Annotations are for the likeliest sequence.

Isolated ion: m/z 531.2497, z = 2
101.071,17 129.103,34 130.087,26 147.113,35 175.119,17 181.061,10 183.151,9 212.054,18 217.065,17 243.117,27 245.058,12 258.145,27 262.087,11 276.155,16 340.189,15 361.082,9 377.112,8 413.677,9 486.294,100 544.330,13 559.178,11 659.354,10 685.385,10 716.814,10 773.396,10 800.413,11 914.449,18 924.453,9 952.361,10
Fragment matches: {"147.113": "y1", "276.155": "y2", "486.294": "y4", "685.385": "y6", "800.413": "y7", "914.449": "y8", "262.087": "b2", "377.112": "b3", "129.103": "y1-H2O", "130.087": "y1-NH3", "258.145": "y2-H2O", "245.058": "b2-NH3", "559.178": "b5-NH3", "340.189": "int. PLE", "101.071": "imm Q"}
Interpretation: M[Oxidation]NDAQPLEK
How sure: almost certain, 99%
PTMs: oxidation on M1
Formula: C43H72N12O17S
Calculated mass: 1060.4859 Da
Error: -1.0 ppm
Intensity explained: 66%
Cleavages seen: 6 of 8
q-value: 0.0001
Organism: Bacillus subtilis
Stretches of unproven order: A4-Q5, P6-L7

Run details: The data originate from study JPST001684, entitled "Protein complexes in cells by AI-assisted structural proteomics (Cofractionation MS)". The specimen is from Bacillus subtilis subsp. subtilis str. 168. Proteins were cut into peptides with trypsin. The spectra were recorded on Q Exactive.